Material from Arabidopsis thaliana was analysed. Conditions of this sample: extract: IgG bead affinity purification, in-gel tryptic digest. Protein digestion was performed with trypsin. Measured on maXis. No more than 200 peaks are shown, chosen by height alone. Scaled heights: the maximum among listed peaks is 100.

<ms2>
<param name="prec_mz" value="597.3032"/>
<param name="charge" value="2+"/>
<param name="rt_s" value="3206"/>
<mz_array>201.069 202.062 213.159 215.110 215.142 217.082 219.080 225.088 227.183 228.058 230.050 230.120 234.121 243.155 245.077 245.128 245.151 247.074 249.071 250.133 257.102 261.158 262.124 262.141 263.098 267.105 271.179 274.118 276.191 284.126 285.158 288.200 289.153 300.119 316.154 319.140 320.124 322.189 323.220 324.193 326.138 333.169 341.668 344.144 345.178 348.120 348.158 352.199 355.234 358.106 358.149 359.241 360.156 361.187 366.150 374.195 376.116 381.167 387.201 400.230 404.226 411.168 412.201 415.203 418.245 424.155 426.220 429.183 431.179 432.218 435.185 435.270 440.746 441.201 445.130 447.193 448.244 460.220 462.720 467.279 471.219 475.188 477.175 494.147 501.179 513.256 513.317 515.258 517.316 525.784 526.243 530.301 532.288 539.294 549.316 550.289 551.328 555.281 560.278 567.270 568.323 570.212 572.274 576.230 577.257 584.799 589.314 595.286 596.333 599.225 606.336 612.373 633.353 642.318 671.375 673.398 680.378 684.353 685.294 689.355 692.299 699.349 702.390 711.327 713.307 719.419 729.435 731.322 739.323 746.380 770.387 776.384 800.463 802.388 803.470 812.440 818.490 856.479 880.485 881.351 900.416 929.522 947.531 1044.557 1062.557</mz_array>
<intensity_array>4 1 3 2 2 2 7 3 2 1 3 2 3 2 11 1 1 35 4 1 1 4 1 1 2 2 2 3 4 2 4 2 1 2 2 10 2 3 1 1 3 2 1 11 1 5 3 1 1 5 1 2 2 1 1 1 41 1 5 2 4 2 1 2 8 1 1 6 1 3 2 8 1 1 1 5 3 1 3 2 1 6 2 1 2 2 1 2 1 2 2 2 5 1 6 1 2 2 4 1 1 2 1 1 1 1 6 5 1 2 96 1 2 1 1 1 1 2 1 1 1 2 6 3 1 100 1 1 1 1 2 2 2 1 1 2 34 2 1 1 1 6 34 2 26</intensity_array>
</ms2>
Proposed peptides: {"MDEVIGNFLR": "confident, 99%"}
PTMs: none
Monoisotopic mass: 1192.5910 Da
Mass error: +0.7 ppm
Share of listed intensity explained: 71%
Bond coverage: 8 of 9
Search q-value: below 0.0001
Peak labels: 719.419 (y6), 606.336 (y5), 376.116 (b3), 247.074 (b2), 818.490 (y7), 947.531 (y8), 1062.557 (y9), 245.077 (internal DE), 344.144 (internal DEV), 319.140 (internal GNF), 418.245 (y3-NH3), 435.270 (y3), 219.080 (a2), 589.314 (y5-NH3), 549.316 (y4), 475.188 (b4), 702.390 (y6-NH3), 929.522 (y8-H2O), 447.193 (a4), 348.120 (a3), 532.288 (y4-NH3), 358.106 (b3-H2O), 285.158 (internal IGN), 261.158 (internal FL), 213.159 (internal VI), 288.200 (y2), 271.179 (y2-NH3), 217.082 (internal DE-CO), 1044.557 (y9-H2O)